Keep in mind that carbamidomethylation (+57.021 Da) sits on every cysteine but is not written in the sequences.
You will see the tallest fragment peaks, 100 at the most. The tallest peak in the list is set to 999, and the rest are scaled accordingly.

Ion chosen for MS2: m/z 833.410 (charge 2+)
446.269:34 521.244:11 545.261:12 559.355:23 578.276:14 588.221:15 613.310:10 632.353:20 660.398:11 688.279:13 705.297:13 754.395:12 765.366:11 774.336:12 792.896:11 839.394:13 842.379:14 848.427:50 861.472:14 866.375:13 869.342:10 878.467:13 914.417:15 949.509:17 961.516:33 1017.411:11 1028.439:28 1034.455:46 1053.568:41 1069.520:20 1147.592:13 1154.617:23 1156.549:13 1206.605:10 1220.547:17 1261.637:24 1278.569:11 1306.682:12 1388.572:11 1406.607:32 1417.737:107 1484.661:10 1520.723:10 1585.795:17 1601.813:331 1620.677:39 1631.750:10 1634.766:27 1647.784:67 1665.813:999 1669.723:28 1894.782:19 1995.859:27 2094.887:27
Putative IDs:
1. KM[Oxidation]ENWLSEWWLK | 90%
Calculated mass: 1664.8021 Da
Matched intensity: 53%
Taxon: Mus musculus
Peak labels:
| m/z | ion |
|---|---|
| 446.269 | y3 |
| 632.353 | y4 |
| 688.279 | b5-NH3 |
| 705.297 | b5 |
| 848.427 | y6 |
| 961.516 | y7 |
| 1034.455 | b8 |
| 1147.592 | y8 |
| 1220.547 | b9 |
| 1261.637 | y9 |
| 1406.607 | b10 |
| 1665.813 | precursor |

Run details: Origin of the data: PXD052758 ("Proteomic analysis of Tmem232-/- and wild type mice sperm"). Organism(s): Mus musculus. Digest: trypsin. Data were collected on timsTOF Pro. Fragments with a clear isotope pattern were recalculated as singly charged ions.